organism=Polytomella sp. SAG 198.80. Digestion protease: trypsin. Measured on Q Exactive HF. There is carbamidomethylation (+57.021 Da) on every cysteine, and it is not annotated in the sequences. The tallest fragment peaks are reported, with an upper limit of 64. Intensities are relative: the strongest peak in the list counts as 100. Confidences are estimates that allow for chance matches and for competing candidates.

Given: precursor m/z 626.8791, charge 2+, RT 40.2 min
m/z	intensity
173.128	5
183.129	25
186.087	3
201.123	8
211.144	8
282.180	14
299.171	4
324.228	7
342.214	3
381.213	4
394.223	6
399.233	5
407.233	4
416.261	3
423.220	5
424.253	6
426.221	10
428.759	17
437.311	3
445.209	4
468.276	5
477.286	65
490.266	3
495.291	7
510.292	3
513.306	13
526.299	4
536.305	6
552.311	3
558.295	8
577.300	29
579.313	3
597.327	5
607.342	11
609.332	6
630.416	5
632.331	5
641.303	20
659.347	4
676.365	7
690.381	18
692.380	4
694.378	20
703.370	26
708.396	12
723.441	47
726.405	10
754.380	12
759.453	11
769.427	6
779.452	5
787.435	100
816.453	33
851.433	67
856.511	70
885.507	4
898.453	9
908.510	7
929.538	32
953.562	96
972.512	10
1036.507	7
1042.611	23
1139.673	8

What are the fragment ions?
[(416.261, "y4"), (632.331, "y6 +TD"), (703.370, "y7 +A"), (816.453, "y8 +I"), (929.538, "y9 +L"), (1042.611, "y10 +L"), (1139.673, "y11 +P"), (211.144, "b2 +IP"), (324.228, "b3 +L"), (437.311, "b4 +L"), (399.233, "y4-NH3"), (513.306, "y10-NH3++")]

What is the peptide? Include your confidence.
- IPLLIATDVAAR (0.90)
Likely also present: VTVLGAAGGIGQPLSM[Oxidation]LM[Oxidation]K (3+), giving b2 201.123, y3 407.233, y6 754.380, y7 851.433, y9 1036.507